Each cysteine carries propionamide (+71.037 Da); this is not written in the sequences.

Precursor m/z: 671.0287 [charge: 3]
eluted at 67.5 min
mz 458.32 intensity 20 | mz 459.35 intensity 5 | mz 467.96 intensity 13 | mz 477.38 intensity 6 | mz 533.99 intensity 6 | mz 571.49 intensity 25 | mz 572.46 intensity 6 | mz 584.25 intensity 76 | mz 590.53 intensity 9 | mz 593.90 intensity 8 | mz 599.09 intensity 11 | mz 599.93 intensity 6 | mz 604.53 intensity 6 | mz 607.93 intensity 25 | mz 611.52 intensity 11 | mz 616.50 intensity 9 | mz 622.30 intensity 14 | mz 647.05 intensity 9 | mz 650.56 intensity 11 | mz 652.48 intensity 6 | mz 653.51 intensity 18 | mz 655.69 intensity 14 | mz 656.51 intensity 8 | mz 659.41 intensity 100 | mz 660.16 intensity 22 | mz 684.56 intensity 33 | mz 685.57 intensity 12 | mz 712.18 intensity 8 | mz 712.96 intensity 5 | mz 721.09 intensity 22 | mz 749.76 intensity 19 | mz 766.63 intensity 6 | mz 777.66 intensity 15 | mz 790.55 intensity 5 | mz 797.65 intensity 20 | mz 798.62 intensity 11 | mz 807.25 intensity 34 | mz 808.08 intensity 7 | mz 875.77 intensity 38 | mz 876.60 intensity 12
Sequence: FNHDYIGTEHLLLGLIR
Conf.: near certain, 99%
Runners-up: nothing close
Mods: none
Calculated monoisotopic mass: 2010.0687 Da
Precursor error: -2.2 ppm
Intensity explained: 58%
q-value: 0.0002
Peak labels:
y_15^3: 584.25
y_15^2: 875.77
y_14^2: 807.25
y_6: 684.56
b_10^2: 607.93
y_5: 571.49
b_12^2: 721.09
y_4: 458.32
y_7: 797.65
y_13^2: 749.76
b_13^2: 777.66
y_16^3: 622.30
y_8^2: 467.96
y_6+i: 685.57
y_11^2: 611.52
y_7+i: 798.62
y_5+i: 572.46
b_6: 790.55
y_4+i: 459.35

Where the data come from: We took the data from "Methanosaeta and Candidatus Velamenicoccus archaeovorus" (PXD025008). Recorded for this sample: run type: fraction series; organism: Methanosaeta and Candidatus Velamenicoccus archaeovorus (enrichment culture); material: cells; medium: methanogenic medium with limonene as carbon source; extract: 10 000 S pellet (10kS cells); fraction: gel slice 04. Proteins were subjected to digestion with trypsin. Precursors were fragmented using CID; instrument: LTQ Orbitrap Velos. Expect fragment mass errors of up to 0.5 m/z.